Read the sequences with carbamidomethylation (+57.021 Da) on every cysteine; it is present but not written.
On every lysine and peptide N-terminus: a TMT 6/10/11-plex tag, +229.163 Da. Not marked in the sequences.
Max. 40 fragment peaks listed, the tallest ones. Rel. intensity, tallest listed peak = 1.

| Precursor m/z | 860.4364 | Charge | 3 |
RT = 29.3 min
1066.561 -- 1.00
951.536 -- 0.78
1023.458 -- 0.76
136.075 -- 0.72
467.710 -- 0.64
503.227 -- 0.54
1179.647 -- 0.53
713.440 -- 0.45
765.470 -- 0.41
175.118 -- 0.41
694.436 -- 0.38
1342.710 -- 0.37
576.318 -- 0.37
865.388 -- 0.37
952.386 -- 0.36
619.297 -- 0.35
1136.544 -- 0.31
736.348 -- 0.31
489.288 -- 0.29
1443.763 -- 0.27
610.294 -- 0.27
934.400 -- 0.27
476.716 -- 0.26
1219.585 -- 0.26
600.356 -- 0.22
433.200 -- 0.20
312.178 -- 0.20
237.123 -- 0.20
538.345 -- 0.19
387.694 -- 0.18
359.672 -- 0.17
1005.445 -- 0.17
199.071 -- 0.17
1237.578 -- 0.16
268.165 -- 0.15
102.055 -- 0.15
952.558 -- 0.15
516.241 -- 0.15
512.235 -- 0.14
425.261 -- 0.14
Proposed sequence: STASCESALTYIDGEAGVLLHR, 99%
Calculated monoisotopic mass: 2578.2900 Da | Precursor error: -1.0 ppm | Cleavages seen: 16 of 21 | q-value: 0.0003 | Observed mass: 2578.287 Da | Order not fixed by the main ion series: S1-A3, S7-A8, G14-E15, G17-V18
What each peak is: immonium E 102.055, immonium Y 136.075, y1 175.118, y2 312.178, y3 425.261, b3 489.288, y4 538.345, b4 576.318, y6 694.436, b5 736.348, y7 765.470, b6 865.388, y9 951.536, b8-18 1005.445, b8 1023.458, y10 1066.561, b9 1136.544, y11 1179.647, b10-18 1219.585, y12 1342.710, y13 1443.763

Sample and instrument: The origin of the sample is Qipengyuania flava. Sample details: strain: 21-3; genome: CP032228; material: cells; genotype: wild type; medium: 2216E marine broth in artificial seawater. Enzyme used for proteolysis: trypsin. Setup: Q Exactive Plus, HCD.